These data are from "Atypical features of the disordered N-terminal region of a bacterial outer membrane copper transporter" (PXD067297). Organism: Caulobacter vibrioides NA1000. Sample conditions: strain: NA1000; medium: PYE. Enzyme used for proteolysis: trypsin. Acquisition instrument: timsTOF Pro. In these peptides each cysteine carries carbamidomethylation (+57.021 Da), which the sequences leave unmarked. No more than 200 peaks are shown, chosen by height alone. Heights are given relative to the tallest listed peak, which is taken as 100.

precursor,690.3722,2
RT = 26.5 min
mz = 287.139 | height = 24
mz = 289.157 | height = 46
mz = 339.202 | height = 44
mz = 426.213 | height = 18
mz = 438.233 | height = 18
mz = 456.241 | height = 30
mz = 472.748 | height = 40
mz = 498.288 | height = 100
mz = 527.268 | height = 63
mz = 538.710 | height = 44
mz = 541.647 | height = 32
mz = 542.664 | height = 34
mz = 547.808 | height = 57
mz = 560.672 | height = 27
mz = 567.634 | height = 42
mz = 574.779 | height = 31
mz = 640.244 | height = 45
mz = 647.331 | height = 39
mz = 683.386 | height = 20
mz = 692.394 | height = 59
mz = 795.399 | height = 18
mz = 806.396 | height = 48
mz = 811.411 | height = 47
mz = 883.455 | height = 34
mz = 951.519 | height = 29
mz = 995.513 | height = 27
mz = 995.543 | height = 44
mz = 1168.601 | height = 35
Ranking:
#1 GDLVLAQVGTHGGR, near certain
Calculated monoisotopic mass: 1378.7317 Da | Mass error: -1.3 ppm | Bonds covered: 7 of 13 | Protein match: Ribonuclease R (rnr, A0A0H3CAS2) | Species: Caulobacter vibrioides | Residues the ladder does not order: G1-L3, Q7-G9, G12-R14
What each peak is: y3 (289.16), y4 (426.21), b5 (498.29), y5 (527.27), y11^2 (547.81), y8 (811.41), y10 (995.54)